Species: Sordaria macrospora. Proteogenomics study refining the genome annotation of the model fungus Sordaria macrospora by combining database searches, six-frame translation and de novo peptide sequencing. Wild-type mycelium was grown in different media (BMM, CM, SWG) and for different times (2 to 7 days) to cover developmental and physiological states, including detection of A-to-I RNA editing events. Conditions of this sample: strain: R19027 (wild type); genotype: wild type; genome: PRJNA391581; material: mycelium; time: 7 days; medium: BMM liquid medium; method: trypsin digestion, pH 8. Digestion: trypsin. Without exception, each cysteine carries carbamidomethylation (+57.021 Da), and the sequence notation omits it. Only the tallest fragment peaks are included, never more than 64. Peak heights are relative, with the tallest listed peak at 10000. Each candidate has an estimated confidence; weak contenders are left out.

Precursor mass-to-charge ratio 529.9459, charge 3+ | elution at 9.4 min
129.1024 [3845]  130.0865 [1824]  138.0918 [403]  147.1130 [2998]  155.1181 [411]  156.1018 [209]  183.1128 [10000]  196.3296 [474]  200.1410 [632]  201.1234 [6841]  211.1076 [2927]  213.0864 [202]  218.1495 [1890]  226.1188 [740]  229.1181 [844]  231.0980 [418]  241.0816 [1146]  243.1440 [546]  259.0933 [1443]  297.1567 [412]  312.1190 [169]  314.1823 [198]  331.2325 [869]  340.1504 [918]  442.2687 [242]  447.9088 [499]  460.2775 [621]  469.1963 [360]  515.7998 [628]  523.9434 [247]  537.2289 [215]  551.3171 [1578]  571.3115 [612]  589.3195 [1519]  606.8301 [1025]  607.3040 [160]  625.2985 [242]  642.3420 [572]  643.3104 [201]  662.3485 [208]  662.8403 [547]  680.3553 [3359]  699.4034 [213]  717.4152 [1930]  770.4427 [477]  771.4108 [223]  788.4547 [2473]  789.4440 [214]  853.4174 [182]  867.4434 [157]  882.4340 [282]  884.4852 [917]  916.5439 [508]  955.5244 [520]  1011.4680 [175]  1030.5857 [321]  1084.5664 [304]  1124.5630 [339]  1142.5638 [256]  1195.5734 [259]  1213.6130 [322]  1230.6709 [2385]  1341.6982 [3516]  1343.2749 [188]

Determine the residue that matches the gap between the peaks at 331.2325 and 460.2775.
Delta = 129.0450; match: glutamate (E) (residue mass 129.0426).

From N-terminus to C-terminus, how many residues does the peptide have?
Its length is 14 residues.

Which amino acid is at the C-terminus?
Lysine, i.e. K.

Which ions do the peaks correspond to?
m/z 147.11: y1
m/z 218.15: y2
m/z 331.23: y3
m/z 460.28: y4
m/z 589.32: y5
m/z 717.42: y6
m/z 788.45: y7
m/z 916.54: y8
m/z 1030.59: y9
m/z 515.80: y9(2+)
m/z 551.32: y10(2+)
m/z 1230.67: y11
m/z 680.36: y12(2+)
m/z 229.12: b2
m/z 129.10: y1-H2O
m/z 130.09: y1-NH3
m/z 200.14: y2-H2O
m/z 442.27: y4-H2O
m/z 571.31: y5-H2O
m/z 699.40: y6-H2O
m/z 770.44: y7-H2O
m/z 606.83: y11-H2O(2+)
m/z 1341.70: y12-H2O
m/z 211.11: b2-H2O
m/z 340.15: b3-H2O
m/z 469.20: b4-H2O
m/z 201.12: a2
m/z 523.94: precursor-H2O(3+)
m/z 231.10: EE-CO internal
m/z 241.08: EE-H2O internal
m/z 243.14: NK internal
m/z 259.09: EE internal
m/z 314.18: ANK internal

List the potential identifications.
EVEEANKAKEELAK (99%)